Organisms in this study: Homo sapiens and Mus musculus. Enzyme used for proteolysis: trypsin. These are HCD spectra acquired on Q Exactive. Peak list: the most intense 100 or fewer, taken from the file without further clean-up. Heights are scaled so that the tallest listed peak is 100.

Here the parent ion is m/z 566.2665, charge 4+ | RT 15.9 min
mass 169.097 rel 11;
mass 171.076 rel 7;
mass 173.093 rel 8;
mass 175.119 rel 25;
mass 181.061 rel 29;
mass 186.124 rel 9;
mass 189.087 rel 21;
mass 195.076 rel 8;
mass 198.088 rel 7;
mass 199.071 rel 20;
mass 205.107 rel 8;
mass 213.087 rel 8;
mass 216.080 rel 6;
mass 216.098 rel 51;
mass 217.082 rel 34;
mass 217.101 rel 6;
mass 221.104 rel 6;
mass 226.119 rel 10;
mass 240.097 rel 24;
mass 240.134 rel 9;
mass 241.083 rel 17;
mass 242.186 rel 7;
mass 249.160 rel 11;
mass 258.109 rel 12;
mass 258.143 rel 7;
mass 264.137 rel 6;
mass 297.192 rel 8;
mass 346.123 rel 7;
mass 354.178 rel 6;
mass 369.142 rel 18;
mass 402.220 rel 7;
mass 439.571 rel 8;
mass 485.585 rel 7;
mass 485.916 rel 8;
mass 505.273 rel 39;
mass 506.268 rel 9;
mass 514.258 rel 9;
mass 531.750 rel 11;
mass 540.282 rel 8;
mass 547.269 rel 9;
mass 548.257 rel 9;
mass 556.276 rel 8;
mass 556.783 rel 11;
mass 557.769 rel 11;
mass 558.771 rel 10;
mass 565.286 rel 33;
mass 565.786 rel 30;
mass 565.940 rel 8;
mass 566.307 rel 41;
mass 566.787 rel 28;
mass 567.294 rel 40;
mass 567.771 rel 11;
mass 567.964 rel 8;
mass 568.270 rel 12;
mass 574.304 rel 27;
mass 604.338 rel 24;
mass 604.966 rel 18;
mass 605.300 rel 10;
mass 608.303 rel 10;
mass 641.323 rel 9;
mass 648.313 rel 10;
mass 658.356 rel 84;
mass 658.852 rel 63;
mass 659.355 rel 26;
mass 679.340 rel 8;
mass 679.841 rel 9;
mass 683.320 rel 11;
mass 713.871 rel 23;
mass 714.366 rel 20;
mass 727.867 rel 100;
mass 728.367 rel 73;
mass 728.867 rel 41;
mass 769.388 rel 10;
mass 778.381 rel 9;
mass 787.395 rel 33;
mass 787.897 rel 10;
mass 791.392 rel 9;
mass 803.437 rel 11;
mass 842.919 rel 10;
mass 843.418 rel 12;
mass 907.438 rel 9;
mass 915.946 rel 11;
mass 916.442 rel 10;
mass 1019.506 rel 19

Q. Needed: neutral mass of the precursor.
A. First m/z − 1.00728, then × 4: 2261.037 Da.

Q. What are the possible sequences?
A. SQSEEQEEPAKTDQAVSKDR (99%)

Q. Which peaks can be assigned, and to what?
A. {"175.119": "y1", "505.273": "y4", "169.097": "y4^3", "604.338": "y5", "803.437": "y7", "402.220": "y7^2", "1019.506": "y9", "574.304": "y10^2", "658.356": "y12^2", "787.395": "y14^2", "915.946": "y16^2", "216.098": "b2", "713.871": "y13-H2O^2", "778.381": "y14-H2O^2", "842.919": "y15-NH3^2", "907.438": "y16-NH3^2", "198.088": "b2-H2O", "199.071": "b2-NH3", "189.087": "int. SE-CO", "217.082": "int. SE", "240.097": "int. EQ-H2O", "240.134": "int. AVS-H2O", "258.109": "int. EQ", "258.143": "int. AVS", "297.192": "int. PAK", "346.123": "int. SEE", "641.323": "int. PAKTDQ", "217.101": "b2 isotope", "658.852": "y12^2 isotope", "659.355": "y12^2 2nd isotope", "714.366": "y13-H2O^2 isotope", "787.897": "y14^2 isotope", "843.418": "y15-NH3^2 isotope", "916.442": "y16^2 isotope"}